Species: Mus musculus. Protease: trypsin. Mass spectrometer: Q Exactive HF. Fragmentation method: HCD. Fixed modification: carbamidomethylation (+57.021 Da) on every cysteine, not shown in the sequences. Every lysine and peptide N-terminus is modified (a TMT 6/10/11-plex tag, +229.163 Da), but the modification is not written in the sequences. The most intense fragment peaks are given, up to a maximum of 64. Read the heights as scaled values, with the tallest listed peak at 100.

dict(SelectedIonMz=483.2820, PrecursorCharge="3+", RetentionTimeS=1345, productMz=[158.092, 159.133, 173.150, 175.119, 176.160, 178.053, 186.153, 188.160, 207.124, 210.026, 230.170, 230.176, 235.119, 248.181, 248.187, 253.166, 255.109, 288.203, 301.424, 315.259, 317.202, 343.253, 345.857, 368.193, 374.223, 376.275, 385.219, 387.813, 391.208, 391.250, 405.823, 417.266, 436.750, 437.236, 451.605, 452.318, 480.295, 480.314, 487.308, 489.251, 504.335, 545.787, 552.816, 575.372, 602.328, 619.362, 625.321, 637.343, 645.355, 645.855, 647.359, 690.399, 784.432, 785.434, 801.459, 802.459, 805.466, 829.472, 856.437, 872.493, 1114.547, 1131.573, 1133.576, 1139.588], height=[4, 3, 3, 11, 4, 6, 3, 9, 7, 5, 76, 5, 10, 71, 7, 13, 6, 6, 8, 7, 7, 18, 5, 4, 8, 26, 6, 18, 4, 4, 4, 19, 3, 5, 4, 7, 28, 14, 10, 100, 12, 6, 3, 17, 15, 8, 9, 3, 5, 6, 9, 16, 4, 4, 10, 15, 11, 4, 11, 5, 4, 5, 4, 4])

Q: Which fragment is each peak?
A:
376.28 y1 +K
504.34 y2 +Q
575.37 y3 +A
690.40 y4 +D
480.30 y6 2+ +LR
317.20 b1 +S
374.22 b2 +G
489.25 b3 +D
437.24 b6 2+ +LRD
487.31 y2-NH3
829.47 y5-NH3
856.44 b6-NH3
385.22 int DLR
230.17 cleaved tag

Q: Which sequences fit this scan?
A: SGDLRDAQK
Confidence: 99%

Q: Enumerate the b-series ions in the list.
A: b1, b2, b3 and b6.

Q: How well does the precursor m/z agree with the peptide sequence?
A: Calculated m/z: 483.2805; error: +3.1 ppm.

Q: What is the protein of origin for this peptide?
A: Solute carrier family 12 member 4 (Slc12a4, Q9JIS8), residues 441 to 449; number of other genes with the same peptide: 1.

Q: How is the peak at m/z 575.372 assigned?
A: mz=575.372; ion=y3; description=the last 3 residues (AQK), charge 1+